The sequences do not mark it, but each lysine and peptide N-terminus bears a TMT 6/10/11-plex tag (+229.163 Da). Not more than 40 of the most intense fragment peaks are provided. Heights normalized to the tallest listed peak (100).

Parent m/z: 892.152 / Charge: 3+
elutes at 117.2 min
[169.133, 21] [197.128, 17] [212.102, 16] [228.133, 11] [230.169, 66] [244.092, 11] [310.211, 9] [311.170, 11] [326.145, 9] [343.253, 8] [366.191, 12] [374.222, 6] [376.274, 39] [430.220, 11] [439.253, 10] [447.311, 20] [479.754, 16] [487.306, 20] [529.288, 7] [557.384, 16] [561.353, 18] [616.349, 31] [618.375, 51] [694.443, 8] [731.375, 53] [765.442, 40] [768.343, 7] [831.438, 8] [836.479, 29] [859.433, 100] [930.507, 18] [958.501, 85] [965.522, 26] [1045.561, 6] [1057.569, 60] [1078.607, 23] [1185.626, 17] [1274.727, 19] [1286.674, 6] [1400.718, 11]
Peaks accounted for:
* 169.133 = internal-PV-CO
* 197.128 = internal-PV
* 212.102 = internal-NP
* 228.133 = internal-QV
* 230.169 = intact tag
* 244.092 = internal-DQ
* 310.211 = internal-PVL
* 311.170 = internal-NPV
* 374.222 = b2+
* 376.274 = y1+
* 439.253 = internal-PVLE
* 447.311 = y2+
* 487.306 = b3+
* 561.353 = y3+
* 616.349 = b4+
* 618.375 = y4+
* 731.375 = b5+
* 765.442 = y5+
* 831.438 = a6+
* 836.479 = y6+
* 859.433 = b6+
* 930.507 = a7+
* 958.501 = b7+
* 965.522 = y7+
* 1057.569 = b8+
* 1078.607 = y8+
* 1185.626 = b9+
* 1274.727 = y10+
* 1286.674 = b10+
* 1400.718 = b11+
ID: GSLEDQVVQTNPVLEAFGNAK (confident, 99%)
Monoisotopic mass: 2673.4379 Da
Matched intensity: 89%
Backbone bonds with an ion: 18 of 20
Order not fixed by the main ion series: G1-S2, P12-V13

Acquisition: The sample originates from Drosophila melanogaster. Sample conditions: run type: fraction series; strain: w1118; material: thorax (skeletal muscle), male; mixed conditions: age 1 week and 8 weeks; fraction: 2. The enzyme used for digestion was trypsin. Note that the data were acquired on Orbitrap Fusion with HCD fragmentation.